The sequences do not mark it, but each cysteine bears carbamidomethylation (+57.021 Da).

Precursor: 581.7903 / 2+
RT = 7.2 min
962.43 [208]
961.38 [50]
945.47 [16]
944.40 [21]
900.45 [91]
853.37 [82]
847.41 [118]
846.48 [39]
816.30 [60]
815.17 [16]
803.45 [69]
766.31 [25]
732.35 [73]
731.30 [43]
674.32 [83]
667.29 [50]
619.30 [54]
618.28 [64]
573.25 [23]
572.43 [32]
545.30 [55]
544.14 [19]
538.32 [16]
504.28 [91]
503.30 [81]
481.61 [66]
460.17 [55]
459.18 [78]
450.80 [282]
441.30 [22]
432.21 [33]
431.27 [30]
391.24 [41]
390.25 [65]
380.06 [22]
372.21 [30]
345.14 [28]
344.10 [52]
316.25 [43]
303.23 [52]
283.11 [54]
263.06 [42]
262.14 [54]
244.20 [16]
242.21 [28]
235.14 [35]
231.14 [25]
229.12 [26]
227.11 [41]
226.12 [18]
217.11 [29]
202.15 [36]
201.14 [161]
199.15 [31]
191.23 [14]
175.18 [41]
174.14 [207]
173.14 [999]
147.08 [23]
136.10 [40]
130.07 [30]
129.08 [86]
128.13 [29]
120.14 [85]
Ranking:
#1 FDPEELEKR 99%
Mods: none
Elemental formula: C51H79N13O18
Calculated mass: 1161.5666 Da
Precursor error: -0.5 ppm
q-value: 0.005
Annotation:
962.43 [208] "none"
961.38 [50] "none"
945.47 [16] "none"
944.40 [21] "none"
900.45 [91] "y7"
853.37 [82] "none"
847.41 [118] "none"
846.48 [39] "none"
816.30 [60] "none"
815.17 [16] "none"
803.45 [69] "y6"
766.31 [25] "none"
732.35 [73] "none"
731.30 [43] "b6"
674.32 [83] "y5"
667.29 [50] "none"
619.30 [54] "none"
618.28 [64] "b5"
573.25 [23] "none"
572.43 [32] "none"
545.30 [55] "y4"
544.14 [19] "none"
538.32 [16] "none"
504.28 [91] "none"
503.30 [81] "none"
481.61 [66] "none"
460.17 [55] "none"
459.18 [78] "none"
450.80 [282] "y7++"
441.30 [22] "none"
432.21 [33] "y3"
431.27 [30] "none"
391.24 [41] "none"
390.25 [65] "none"
380.06 [22] "none"
372.21 [30] "none"
345.14 [28] "none"
344.10 [52] "none"
316.25 [43] "none"
303.23 [52] "y2"
283.11 [54] "none"
263.06 [42] "b2"
262.14 [54] "none"
244.20 [16] "none"
242.21 [28] "none"
235.14 [35] "a2"
231.14 [25] "none"
229.12 [26] "none"
227.11 [41] "none"
226.12 [18] "none"
217.11 [29] "none"
202.15 [36] "none"
201.14 [161] "none"
199.15 [31] "none"
191.23 [14] "none"
175.18 [41] "none"
174.14 [207] "none"
173.14 [999] "none"
147.08 [23] "none"
136.10 [40] "none"
130.07 [30] "none"
129.08 [86] "none"
128.13 [29] "none"
120.14 [85] "none"

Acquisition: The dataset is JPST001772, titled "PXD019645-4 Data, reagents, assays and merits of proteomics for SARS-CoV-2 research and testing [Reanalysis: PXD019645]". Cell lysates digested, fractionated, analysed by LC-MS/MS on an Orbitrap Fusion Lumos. The protease here was trypsin. Measured on Orbitrap Fusion Lumos. Low-resolution MS/MS; allow 0.5 m/z on fragment masses.